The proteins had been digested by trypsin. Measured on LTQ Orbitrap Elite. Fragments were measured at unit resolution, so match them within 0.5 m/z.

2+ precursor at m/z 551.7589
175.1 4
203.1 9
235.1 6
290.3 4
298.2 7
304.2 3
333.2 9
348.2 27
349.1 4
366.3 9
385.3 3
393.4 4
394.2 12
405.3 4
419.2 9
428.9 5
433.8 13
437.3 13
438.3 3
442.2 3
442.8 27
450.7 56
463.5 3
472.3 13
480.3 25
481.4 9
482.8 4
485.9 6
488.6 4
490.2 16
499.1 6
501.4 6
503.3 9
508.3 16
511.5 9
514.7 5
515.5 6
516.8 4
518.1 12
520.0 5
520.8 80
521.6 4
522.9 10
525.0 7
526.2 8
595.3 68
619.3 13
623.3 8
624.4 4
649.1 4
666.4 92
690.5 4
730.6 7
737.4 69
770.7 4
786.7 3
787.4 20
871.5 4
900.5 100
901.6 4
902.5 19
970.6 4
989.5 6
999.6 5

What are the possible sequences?
TTYAADFTGR (good, 90%)

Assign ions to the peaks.
900.5 = y8, 666.4 = y6, 737.4 = y7, 595.3 = y5, 450.7 = y8^2+, 348.2 = b3-18, 480.3 = y4, 490.2 = b5-18, 508.3 = b5, 437.3 = b4, 419.2 = b4-18, 203.1 = b2, 481.4 = y4 isotope, 366.3 = b3, 333.2 = y3, 623.3 = b6, 298.2 = y5^2+, 501.4 = y9^2+, 901.6 = y8 isotope, 624.4 = b6 isotope, 871.5 = b8, 438.3 = b4 isotope

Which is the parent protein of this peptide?
Ig-like domain-containing protein (A0ABK0LEQ2, Rattus norvegicus), residues 93 to 102.

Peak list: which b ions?
b2, b3, b4, b5, b6 and b8.

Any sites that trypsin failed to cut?
It has none.

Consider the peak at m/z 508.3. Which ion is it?
The annotation at m/z 508.3 is b5, which stands for the first 5 residues (TTYAA), charge 1+.